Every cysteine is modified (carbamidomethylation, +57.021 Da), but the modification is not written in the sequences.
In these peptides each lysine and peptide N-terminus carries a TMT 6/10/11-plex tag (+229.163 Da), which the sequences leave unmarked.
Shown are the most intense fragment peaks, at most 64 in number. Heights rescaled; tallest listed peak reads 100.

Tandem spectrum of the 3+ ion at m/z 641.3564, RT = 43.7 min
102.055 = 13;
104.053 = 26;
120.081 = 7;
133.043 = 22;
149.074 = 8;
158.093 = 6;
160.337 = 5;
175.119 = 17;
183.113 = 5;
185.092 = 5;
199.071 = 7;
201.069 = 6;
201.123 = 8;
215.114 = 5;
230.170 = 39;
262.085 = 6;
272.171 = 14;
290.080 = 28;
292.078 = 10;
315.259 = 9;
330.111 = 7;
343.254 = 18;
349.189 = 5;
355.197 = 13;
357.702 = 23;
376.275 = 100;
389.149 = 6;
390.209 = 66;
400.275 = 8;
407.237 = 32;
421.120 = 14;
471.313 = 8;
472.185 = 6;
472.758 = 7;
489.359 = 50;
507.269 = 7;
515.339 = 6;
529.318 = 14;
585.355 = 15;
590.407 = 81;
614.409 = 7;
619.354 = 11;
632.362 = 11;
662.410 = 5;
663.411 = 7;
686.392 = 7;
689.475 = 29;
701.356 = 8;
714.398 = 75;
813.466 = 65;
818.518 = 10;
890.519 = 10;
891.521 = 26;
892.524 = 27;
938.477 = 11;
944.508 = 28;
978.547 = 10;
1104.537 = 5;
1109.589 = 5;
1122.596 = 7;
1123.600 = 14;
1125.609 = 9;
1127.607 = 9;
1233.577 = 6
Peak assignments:
  376.275 y_1
  489.359 y_2
  590.407 y_3
  689.475 y_4
  818.518 y_5
  978.547 y_6
  1109.589 y_7
  400.275 b_2
  471.313 b_3
  585.355 b_4
  714.398 b_5
  813.466 b_6
  944.508 b_7
  1104.537 b_8
  1233.577 b_9
  183.113 int. VT-H2O
  201.123 int. VT
  262.085 int. CE-CO
  290.080 int. CE
  292.078 int. MC
  389.149 int. CEV
  421.120 int. MCE
  102.055 imm. E
  104.053 imm. M
  133.043 imm. C(cam)
  230.170 whole tag
Shortlist:
1) VAANEVMCEVTLK (confidence 99%)
PTMs: only the fixed ones
Formula: C77[13C]8H146N18[15N]2O25S2
Protein match: Molybdenum-pterin-binding protein (DQK91_11315, A0A6P1ZGM8)
Location: 264-276
Species: Oceanidesulfovibrio marinus
Measured neutral mass: 1921.047 Da
Residues whose order the peaks leave open: V1-A2
Another precursor seems to contribute: LTAFLDGTGR (2+, m/z 640.36): y_1 175.119, y_4 390.209, b_3 515.339, b_4 662.410, b_6 890.519

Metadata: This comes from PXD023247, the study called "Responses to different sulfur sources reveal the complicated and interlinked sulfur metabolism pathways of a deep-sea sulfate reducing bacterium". organism=Oceanidesulfovibrio marinus. Experimental condition: run type: fraction series; strain: CS1; material: cells. Protease used: trypsin. Spectra from Q Exactive Plus, fragmentation method HCD.